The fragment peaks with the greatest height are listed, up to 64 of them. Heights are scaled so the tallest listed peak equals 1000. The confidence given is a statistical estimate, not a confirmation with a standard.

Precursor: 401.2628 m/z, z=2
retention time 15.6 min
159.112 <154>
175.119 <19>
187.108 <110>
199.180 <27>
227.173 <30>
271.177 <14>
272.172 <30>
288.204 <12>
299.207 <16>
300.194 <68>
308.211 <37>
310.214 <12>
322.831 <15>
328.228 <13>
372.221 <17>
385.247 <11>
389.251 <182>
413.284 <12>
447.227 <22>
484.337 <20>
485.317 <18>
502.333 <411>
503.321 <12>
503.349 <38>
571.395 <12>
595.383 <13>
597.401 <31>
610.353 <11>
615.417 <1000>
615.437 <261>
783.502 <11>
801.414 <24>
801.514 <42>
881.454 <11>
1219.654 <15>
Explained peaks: 159.112 -> a2, 175.119 -> y1, 187.108 -> b2, 271.177 -> y2-NH3, 288.204 -> y2, 299.207 -> y5-H2O++, 300.194 -> b3, 308.211 -> y5++, 372.221 -> y3-NH3, 389.251 -> y3, 413.284 -> b4, 485.317 -> y4-NH3, 502.333 -> y4, 597.401 -> y5-H2O, 615.417 -> y5, 801.514 -> parent
Leading candidate: SVLLTLR, probability 0.99
Theoretical neutral mass: 800.5120 Da; Precursor error: -1.2 ppm; Intensity explained: 79%; Organism: Drosophila melanogaster

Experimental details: Peptides were produced with trypsin as the protease. Data acquired on Q Exactive HF.